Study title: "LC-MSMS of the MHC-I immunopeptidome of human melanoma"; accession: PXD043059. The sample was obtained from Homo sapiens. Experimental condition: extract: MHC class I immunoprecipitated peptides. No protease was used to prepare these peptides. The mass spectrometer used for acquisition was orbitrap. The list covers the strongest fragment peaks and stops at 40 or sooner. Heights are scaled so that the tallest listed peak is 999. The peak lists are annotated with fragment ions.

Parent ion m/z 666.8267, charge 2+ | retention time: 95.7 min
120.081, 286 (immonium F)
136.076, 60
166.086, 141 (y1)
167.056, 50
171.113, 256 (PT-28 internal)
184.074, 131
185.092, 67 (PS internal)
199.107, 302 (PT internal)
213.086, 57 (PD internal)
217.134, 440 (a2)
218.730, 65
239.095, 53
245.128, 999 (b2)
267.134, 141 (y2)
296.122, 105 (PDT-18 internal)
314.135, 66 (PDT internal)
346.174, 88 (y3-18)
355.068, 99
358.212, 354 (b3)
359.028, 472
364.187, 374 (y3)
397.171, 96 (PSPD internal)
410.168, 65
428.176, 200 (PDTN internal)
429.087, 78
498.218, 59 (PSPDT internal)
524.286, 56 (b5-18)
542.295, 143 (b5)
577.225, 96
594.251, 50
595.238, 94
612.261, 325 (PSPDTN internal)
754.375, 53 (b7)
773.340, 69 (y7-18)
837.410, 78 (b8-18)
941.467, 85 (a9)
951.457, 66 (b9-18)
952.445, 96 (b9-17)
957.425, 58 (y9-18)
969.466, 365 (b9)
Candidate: PFLPSPDTNPTF (0.99)
PTMs: none | Molecular formula: C63H89N13O19 | Monoisotopic mass: 1331.6398 Da | Bonds covered: 7 of 11 | From protein: WD repeat-containing protein 91 (WDR91, A4D1P6) | Residues: 132-143 | Species: Homo sapiens | Observed mass: 1331.639 Da | Order not fixed by the main ion series: P1-F2, P4-S5, P6-D7, T8-N9